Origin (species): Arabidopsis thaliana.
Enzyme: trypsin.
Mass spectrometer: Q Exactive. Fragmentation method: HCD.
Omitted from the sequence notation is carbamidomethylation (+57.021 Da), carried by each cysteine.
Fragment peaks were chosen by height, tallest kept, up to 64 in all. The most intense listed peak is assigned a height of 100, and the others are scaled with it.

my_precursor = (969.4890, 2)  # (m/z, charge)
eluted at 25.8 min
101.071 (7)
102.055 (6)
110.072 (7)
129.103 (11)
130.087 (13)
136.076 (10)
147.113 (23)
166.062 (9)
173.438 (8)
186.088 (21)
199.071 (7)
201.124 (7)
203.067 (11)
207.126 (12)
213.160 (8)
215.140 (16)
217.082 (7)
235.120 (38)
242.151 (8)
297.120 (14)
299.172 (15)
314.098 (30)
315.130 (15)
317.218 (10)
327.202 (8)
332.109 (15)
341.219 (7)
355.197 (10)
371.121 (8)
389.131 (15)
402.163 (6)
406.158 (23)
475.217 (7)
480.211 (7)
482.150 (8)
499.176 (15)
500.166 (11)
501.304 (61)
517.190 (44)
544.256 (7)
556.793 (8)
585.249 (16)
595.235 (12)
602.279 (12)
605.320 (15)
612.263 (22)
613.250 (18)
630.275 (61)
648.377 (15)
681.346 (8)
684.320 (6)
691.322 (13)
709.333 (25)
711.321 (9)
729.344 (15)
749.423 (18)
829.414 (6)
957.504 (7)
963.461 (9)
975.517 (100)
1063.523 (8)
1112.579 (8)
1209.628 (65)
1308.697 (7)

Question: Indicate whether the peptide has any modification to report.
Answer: No.

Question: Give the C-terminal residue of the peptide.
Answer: K, lysine.

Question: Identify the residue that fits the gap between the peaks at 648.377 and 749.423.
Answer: The two peaks differ by 101.046; this matches threonine (T), residue mass 101.048.

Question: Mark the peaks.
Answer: imm(Q) 101.071, imm(E) 102.055, imm(H) 110.072, y1-H2O 129.103, y1-NH3 130.087, y1 147.113, internal GQ 186.088, internal SE-H2O 199.071, b2 203.067, internal PH-CO 207.126, internal LV 213.160, internal SE 217.082, internal PH 235.120, internal QL 242.151, internal EGQ-H2O 297.120, internal GQL 299.172, b3-H2O 314.098, internal EGQ 315.130, y3 317.218, b3 332.109, internal QLV 341.219, internal PSGI 355.197, b4-H2O 371.121, b4 389.131, internal SEGQ 402.163, internal PETF 475.217, b5-H2O 499.176, b5-NH3 500.166, y5 501.304, b5 517.190, y10++ 556.793, a6 602.279, y11++ 605.320, b6-H2O 612.263, b6-NH3 613.250, b6 630.275, y6 648.377, internal PHPETF 709.333, b7 729.344, y7 749.423, y9-H2O 957.504, b9 963.461, y9 975.517, y10 1112.579, y11 1209.628, y12 1308.697

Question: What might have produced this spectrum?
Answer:
- DSEGQLVPHPETFPSGIK (0.99)

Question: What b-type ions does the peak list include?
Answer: b2, b3, b4, b5, b6, b7 and b9.

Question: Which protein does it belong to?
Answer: Alpha-galactosidase 3 (AGAL3, Q8VXZ7), residues 124 to 141; number of other genes with the same peptide: 2.